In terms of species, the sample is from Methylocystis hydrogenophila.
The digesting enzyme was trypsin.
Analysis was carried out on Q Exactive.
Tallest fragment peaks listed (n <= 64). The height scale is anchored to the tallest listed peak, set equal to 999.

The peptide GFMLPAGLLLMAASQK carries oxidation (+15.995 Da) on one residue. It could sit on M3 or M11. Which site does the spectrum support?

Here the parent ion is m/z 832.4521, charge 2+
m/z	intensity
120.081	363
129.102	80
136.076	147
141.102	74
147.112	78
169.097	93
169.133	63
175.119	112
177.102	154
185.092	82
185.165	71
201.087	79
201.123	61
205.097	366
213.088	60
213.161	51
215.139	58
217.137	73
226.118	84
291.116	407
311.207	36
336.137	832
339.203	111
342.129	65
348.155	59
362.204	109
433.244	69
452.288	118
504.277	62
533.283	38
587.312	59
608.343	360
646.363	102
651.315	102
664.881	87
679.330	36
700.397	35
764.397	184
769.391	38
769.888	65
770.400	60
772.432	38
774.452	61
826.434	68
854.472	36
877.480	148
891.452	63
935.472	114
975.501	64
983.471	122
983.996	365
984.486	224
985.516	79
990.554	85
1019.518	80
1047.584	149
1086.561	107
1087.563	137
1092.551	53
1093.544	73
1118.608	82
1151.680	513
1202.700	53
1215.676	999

The peptide is GFMLPAGLLLM[Oxidation]AASQK; the site is M11. M11 fits b(3) at 336.137, y(12)²⁺ at 608.343 and y(12) at 1215.676; the alternative, M3, fails to.

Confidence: 99%
Marked peaks: immonium F (120.08), y(1)-H2O (129.10), internal-PA-CO (141.10), y(1) (147.11), internal-PA (169.10), a(2) (177.10), b(2) (205.10), internal-PAG (226.12), b(3) (336.14), internal-LPAG (339.20), y(3) (362.20), y(4) (433.24), internal-PAGLL (452.29), y(5) (504.28), y(6)-CH4SO (587.31), y(12)²⁺ (608.34), y(6) (651.32), y(13)²⁺ (664.88), y(7)-CH4SO (700.40), y(7) (764.40), y(8) (877.48), y(9) (990.55), y(10) (1047.58), y(11) (1118.61), y(12)-CH4SO (1151.68), y(12) (1215.68)